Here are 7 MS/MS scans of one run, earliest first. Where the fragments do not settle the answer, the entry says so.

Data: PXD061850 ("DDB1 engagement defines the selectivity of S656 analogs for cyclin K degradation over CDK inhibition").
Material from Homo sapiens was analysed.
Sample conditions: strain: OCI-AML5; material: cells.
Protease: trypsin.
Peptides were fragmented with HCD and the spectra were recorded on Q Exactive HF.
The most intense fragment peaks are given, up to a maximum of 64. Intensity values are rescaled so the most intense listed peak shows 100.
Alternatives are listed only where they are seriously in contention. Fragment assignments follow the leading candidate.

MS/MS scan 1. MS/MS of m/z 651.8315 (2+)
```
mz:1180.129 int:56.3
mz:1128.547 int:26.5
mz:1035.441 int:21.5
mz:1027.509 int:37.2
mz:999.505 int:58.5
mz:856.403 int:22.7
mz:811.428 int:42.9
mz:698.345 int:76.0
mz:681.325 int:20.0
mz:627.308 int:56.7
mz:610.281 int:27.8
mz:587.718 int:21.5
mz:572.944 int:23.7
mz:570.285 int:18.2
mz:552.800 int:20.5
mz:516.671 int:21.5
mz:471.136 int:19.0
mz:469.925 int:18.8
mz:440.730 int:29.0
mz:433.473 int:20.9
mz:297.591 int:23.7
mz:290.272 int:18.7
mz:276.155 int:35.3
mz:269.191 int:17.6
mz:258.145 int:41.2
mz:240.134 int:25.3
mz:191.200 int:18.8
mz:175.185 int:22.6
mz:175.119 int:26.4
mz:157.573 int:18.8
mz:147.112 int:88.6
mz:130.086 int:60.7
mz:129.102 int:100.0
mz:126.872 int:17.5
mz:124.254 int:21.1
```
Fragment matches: 147.112 is y1 | 276.155 is y2 | 627.308 is b5 | 698.345 is b6 | 811.428 is b7 | 1027.509 is b9 | 129.102 is y1-H2O | 130.086 is y1-NH3 | 258.145 is y2-H2O | 610.281 is b5-NH3 | 681.325 is b6-NH3 | 440.730 is b8-H2O++ | 999.505 is a9
Putative IDs:
* [Delta:H(2)C(2)]-IDRTDAISEEK [very likely]
Calculated monoisotopic mass: 1301.6463 Da
Stretches of unproven order: I1-D5, S8-E9

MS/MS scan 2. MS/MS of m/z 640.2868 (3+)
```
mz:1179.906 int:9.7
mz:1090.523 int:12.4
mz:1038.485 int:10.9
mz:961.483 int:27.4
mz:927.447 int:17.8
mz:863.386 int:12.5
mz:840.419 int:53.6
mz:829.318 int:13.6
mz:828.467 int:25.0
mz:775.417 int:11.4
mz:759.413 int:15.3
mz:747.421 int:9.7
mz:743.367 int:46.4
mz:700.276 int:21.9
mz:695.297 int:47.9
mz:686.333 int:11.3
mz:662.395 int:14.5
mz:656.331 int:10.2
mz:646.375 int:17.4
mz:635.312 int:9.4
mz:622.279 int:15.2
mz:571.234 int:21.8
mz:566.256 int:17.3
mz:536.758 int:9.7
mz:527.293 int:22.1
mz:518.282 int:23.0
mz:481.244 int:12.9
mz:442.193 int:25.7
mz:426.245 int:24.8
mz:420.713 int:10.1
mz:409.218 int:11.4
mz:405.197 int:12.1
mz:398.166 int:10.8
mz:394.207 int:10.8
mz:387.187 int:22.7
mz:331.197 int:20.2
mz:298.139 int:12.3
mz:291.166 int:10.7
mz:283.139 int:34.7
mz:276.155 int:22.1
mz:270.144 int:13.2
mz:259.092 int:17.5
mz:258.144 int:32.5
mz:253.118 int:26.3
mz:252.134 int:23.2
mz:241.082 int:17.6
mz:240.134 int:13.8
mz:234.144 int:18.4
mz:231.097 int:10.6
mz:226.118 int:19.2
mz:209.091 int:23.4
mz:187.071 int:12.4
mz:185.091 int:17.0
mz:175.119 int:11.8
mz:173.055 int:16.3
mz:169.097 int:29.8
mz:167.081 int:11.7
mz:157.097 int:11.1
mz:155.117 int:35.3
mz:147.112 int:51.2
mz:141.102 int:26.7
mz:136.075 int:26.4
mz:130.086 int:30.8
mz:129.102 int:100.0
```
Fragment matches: 147.112 is y1 | 276.155 is y2 | 405.197 is y3 | 518.282 is y4 | 646.375 is y5 | 775.417 is y6 | 961.483 is y8 | 481.244 is y8++ | 1090.523 is y9 | 270.144 is b2 | 442.193 is b4 | 571.234 is b5 | 700.276 is b6 | 829.318 is b7 | 129.102 is y1-H2O | 130.086 is y1-NH3 | 258.144 is y2-H2O | 387.187 is y3-H2O | 536.758 is y9-H2O++ | 252.134 is b2-H2O | 253.118 is b2-NH3
Putative IDs:
* [Delta:H(2)C(2)]-DKGDEEEEGEEKLEEK [very likely]
Calculated monoisotopic mass: 1917.8327 Da
Stretches of unproven order: D1-K2, G3-D4, G9-E10

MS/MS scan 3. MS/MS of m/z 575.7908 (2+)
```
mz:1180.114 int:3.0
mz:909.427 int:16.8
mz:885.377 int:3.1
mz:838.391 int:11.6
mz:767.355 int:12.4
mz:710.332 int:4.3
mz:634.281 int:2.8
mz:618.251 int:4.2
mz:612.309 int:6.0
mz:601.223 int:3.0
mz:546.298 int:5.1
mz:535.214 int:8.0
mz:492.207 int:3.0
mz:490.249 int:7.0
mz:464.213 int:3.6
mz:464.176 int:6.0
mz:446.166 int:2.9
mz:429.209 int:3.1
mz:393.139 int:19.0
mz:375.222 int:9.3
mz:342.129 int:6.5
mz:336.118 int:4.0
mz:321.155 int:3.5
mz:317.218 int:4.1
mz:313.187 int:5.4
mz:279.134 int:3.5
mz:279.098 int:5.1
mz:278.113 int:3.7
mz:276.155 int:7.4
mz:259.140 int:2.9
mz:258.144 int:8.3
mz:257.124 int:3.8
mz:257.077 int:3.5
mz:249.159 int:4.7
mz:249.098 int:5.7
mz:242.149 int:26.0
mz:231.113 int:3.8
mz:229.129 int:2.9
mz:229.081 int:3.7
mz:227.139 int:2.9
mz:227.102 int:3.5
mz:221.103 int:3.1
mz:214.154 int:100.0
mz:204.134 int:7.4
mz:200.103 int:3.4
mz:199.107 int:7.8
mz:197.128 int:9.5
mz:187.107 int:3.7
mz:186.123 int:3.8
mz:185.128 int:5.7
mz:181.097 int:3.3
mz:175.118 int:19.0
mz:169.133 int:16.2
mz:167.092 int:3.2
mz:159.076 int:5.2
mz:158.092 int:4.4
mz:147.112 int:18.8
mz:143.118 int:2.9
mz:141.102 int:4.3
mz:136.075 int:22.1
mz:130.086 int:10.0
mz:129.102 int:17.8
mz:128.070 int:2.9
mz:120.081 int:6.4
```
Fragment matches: 147.112 is y1 | 276.155 is y2 | 375.222 is y3 | 490.249 is y4 | 710.332 is y6 | 767.355 is y7 | 838.391 is y8 | 909.427 is y9 | 242.149 is b2 | 313.187 is b3 | 129.102 is y1-H2O | 130.086 is y1-NH3 | 258.144 is y2-H2O | 214.154 is a2 | 185.128 is int(LA) | 200.103 is int(AAG) | 257.124 is int(AAGG) | 278.113 is int(GGY) | 279.098 is int(YD) | 336.118 is int(GYD) | 393.139 is int(GGYD) | 136.075 is imm Y
Putative IDs:
* [Carbamidomethyl]-ALAAGGYDVEK [likely]

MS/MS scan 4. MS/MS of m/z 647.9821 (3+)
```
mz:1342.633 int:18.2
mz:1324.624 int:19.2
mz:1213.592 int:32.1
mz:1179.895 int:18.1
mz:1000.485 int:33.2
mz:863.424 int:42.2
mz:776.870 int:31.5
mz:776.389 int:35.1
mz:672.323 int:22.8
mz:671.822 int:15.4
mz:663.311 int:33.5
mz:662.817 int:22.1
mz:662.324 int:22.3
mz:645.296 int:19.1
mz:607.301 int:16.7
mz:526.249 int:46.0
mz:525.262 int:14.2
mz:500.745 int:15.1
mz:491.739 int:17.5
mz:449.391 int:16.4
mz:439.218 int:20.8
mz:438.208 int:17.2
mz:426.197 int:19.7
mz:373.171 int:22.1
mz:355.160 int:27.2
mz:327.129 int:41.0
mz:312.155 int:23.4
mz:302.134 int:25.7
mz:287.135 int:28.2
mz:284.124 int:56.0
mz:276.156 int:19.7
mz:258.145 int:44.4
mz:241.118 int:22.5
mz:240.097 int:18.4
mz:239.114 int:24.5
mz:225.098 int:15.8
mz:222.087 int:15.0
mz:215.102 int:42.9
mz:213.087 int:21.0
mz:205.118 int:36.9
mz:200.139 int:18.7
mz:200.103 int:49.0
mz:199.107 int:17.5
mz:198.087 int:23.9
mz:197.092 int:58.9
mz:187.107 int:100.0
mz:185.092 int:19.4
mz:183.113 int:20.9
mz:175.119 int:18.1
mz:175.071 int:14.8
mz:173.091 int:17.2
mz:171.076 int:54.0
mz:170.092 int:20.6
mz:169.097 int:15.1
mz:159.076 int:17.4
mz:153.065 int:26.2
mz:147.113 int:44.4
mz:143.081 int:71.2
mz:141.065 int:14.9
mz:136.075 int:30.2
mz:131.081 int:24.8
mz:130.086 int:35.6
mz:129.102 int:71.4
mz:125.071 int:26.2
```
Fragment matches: 147.113 is y1 | 276.156 is y2 | 439.218 is y3 | 526.249 is y4 | 663.311 is y5 | 776.389 is y6 | 863.424 is y7 | 1000.485 is y8 | 500.745 is y8++ | 1213.592 is y11 | 607.301 is y11++ | 1342.633 is y12 | 671.822 is y12++ | 215.102 is b2 | 302.134 is b3 | 373.171 is b4 | 129.102 is y1-H2O | 130.086 is y1-NH3 | 258.145 is y2-H2O | 645.296 is y5-H2O | 491.739 is y8-H2O++ | 1324.624 is y12-H2O | 662.817 is y12-H2O++ | 776.870 is y14-NH3++ | 197.092 is b2-H2O | 284.124 is b3-H2O | 355.160 is b4-H2O | 187.107 is a2 | 131.081 is int(SA-CO) | 141.065 is int(SA-H2O) | 159.076 is int(SA) | 175.071 is int(SS) | 200.103 is int(AQ) | 225.098 is int(HS) | 287.135 is int(SAQ) | 136.075 is imm Y | 672.323 is y12++ iso1
Putative IDs:
* [Delta:H(2)C(2)]-TSSAQVEGGVHSLHSYEK [very likely]
Calculated monoisotopic mass: 1940.9228 Da
Stretches of unproven order: T1-S2, Q5-V6, G8-V10

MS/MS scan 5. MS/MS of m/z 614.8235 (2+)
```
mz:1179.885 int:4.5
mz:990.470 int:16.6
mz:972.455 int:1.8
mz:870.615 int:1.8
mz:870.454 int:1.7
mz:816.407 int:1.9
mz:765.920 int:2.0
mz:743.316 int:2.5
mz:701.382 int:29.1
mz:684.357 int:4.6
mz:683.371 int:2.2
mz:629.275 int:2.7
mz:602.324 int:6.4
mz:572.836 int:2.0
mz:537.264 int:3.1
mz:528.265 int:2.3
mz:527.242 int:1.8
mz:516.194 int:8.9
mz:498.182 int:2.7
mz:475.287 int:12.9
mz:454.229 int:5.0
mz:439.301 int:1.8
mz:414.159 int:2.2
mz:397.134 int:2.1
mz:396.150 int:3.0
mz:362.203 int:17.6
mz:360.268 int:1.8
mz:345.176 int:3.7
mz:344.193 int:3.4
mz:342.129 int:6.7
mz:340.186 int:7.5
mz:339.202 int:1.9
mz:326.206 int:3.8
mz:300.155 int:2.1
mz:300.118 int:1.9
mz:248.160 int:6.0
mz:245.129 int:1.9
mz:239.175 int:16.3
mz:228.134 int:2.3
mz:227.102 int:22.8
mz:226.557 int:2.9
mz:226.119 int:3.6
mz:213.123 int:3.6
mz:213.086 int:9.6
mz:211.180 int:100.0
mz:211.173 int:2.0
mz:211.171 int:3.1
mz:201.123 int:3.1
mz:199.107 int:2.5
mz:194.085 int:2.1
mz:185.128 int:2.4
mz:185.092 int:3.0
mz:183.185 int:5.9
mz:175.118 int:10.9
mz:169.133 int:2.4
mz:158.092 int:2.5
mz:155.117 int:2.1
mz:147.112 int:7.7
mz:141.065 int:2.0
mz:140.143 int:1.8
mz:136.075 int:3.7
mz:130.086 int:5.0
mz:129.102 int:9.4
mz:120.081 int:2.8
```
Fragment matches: 147.112 is y1 | 248.160 is y2 | 362.203 is y3 | 475.287 is y4 | 701.382 is y6 | 816.407 is y7 | 990.470 is y9 | 239.175 is b2 | 326.206 is b3 | 528.265 is b5 | 129.102 is y1-H2O | 130.086 is y1-NH3 | 344.193 is y3-H2O | 345.176 is y3-NH3 | 683.371 is y6-H2O | 684.357 is y6-NH3 | 972.455 is y9-H2O | 211.180 is a2 | 185.092 is int(DP-CO) | 199.107 is int(PE-CO) | 213.086 is int(DP) | 227.102 is int(PE) | 228.134 is int(IN) | 300.118 is int(SDP) | 340.186 is int(PEI) | 342.129 is int(DPE) | 454.229 is int(PEIN)
Putative IDs:
* [Delta:H(2)C(2)]-LVSSDPEINTK [very likely]
Calculated monoisotopic mass: 1227.6347 Da
Stretches of unproven order: L1-V2, P6-E7

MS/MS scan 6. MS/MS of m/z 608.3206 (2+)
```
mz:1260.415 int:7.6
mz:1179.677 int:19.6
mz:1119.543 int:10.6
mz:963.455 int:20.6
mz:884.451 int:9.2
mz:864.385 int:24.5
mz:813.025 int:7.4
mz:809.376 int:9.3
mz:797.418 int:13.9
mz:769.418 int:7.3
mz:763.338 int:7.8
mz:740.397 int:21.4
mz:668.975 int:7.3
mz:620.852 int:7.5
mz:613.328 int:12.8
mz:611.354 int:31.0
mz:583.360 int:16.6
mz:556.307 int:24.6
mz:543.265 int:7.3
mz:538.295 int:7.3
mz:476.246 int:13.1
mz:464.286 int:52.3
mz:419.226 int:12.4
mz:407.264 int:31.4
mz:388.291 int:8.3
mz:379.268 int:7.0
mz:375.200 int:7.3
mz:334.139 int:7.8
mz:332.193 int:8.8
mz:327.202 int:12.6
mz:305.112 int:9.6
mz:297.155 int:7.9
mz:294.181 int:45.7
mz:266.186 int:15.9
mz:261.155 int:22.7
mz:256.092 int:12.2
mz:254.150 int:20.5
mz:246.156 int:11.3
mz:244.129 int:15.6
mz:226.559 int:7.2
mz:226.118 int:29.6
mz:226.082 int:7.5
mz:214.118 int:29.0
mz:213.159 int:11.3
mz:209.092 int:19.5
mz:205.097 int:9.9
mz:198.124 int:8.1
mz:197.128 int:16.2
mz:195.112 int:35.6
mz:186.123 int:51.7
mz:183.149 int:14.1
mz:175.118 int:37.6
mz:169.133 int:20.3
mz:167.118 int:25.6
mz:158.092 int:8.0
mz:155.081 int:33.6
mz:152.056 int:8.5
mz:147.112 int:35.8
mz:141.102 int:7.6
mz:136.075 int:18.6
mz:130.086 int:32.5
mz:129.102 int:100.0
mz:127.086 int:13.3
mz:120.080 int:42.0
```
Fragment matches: 147.112 is y1 | 261.155 is y2 | 332.193 is y3 | 419.226 is y4 | 476.246 is y5 | 809.376 is y8 | 195.112 is b2 | 294.181 is b3 | 407.264 is b4 | 464.286 is b5 | 611.354 is b6 | 740.397 is b7 | 797.418 is b8 | 884.451 is b9 | 129.102 is y1-H2O | 130.086 is y1-NH3 | 244.129 is y2-NH3 | 167.118 is a2 | 266.186 is a3 | 379.268 is a4 | 583.360 is a6 | 769.418 is a8 | 334.139 is int(GFE) | 120.080 is imm F
Putative IDs:
* [Delta:H(2)C(2)]-PAVLGFEGSANK [very likely]
Calculated monoisotopic mass: 1214.6295 Da
Stretches of unproven order: P1-A2

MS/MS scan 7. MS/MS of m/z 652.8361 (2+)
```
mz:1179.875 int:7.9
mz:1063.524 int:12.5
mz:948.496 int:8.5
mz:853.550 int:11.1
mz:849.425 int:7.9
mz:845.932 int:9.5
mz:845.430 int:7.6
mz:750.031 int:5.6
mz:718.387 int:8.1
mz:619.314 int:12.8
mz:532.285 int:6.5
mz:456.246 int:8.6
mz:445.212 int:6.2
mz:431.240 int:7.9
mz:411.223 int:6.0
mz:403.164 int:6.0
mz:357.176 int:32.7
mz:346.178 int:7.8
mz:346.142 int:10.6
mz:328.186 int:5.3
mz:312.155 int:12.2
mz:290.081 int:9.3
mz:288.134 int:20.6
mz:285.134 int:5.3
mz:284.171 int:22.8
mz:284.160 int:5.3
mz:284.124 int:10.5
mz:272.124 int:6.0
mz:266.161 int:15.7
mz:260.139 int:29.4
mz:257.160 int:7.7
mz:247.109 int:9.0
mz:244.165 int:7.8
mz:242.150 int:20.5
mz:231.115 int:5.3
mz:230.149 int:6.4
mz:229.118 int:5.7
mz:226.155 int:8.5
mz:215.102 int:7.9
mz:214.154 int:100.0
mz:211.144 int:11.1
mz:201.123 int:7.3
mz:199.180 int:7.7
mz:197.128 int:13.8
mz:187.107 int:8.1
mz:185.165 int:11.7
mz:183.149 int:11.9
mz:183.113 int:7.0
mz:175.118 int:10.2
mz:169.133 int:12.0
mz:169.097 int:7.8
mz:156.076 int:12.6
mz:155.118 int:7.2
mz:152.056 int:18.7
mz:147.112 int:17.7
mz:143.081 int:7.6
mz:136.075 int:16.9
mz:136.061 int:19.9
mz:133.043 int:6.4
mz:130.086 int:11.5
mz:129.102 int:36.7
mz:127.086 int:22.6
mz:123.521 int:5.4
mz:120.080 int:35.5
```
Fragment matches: 147.112 is y1 | 284.171 is y2 | 431.240 is y3 | 532.285 is y4 | 619.314 is y5 | 718.387 is y6 | 849.425 is y7 | 948.496 is y8 | 1063.524 is y9 | 242.150 is b2 | 357.176 is b3 | 456.246 is b4 | 129.102 is y1-H2O | 130.086 is y1-NH3 | 266.161 is y2-H2O | 214.154 is a2 | 328.186 is int(LDV) | 346.142 is int(DVM) | 445.212 is int(DVMV) | 120.080 is imm F
Putative IDs:
* [Carbamidomethyl]-ALDVMVSTFHK [likely]